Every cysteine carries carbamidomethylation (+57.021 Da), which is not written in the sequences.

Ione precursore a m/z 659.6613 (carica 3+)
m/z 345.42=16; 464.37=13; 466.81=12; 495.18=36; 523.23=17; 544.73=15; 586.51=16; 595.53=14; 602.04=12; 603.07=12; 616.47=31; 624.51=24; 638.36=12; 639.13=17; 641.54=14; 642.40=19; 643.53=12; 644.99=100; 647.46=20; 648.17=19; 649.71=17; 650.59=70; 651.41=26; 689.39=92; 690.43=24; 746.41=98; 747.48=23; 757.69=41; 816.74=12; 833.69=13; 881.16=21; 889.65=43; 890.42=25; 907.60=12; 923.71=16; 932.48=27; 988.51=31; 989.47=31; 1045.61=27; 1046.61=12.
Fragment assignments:
- 464.37: y4
- 689.39: y7
- 345.42: y7++
- 746.41: y8
- 932.48: y9
- 466.81: y9++
- 989.47: y10
- 544.73: y11++
- 833.69: y17++
- 988.51: b10
- 1045.61: b11
- 523.23: b11++
- 616.47: b12++
- 644.99: b13++
- 757.69: b16++
- 881.16: y18-H2O++
- 495.18: y10++ or b10++
- 889.65: b9 or y18++
- 690.43: y7 M+1
- 1046.61: b11 M+1
Peptide: VVLTSSCAAVGWGPGADTTK (90%)
Precursor mass error: -2.7 ppm; Explained intensity: 64%; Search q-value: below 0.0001; Stretches of unproven order: V1-L3, T4-A9, P14-A16, D17-K20

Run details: Organism(s): Magallana gigas. Experimental condition: material: gill mitochondria; extract: phosphoprotein-enriched mitochondrial proteins. Proteins were digested with trypsin. Fragments were measured at unit resolution, so match them within 0.5 m/z.